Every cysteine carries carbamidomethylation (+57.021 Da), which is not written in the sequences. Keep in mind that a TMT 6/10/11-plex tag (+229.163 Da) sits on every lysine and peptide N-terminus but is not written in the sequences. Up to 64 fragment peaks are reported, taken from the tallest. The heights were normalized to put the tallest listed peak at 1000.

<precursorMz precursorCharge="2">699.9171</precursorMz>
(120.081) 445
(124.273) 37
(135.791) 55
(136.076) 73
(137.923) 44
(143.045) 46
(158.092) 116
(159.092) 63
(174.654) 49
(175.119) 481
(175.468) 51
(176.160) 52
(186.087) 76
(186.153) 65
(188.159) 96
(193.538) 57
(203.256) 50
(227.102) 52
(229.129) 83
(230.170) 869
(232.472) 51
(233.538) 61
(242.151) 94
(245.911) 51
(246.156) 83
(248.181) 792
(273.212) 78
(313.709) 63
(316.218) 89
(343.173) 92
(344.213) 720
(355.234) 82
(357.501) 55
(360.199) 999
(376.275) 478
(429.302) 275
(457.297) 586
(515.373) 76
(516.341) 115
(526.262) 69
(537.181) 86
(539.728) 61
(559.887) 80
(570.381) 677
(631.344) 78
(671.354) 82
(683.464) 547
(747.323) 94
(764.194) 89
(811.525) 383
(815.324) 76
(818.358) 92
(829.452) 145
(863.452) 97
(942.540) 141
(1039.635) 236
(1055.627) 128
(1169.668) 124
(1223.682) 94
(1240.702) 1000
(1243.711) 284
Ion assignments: 158.09 is y1-NH3, 175.12 is y1, 186.09 is NA internal, 229.13 is y2-NH3, 230.17 is tag ion, 242.15 is LQ internal, 246.16 is y2, 316.22 is a1, 343.17 is y3-NH3, 344.21 is b1, 355.23 is LLQ internal, 360.20 is y3, 429.30 is a2, 457.30 is b2, 570.38 is b3, 683.46 is b4, 811.53 is b5, 829.45 is y7, 942.54 is y8, 1039.64 is b7, 1055.63 is y9
Sequences that fit: {"NILLQIDNAR": 0.99}
Mods: only the fixed ones | Theoretical neutral mass: 1397.8194 Da | Error: +0.2 ppm | Explained intensity: 56% | Bond coverage: 8 of 9 | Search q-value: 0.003 | Specificity: one end was not made by the enzyme | Order not shown by the fragments: I6-D7

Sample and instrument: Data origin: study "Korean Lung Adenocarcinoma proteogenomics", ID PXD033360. Source organism: Homo sapiens. Conditions of this sample: material: lung tissue; clinical group: never-smoker lung adenocarcinoma without EGFR or ALK alteration; extract: tryptic peptides, high-pH reversed-phase fraction, global proteome; fraction: 12. Proteolytic enzyme: trypsin. Mass spectrometer Q Exactive, fragmentation HCD.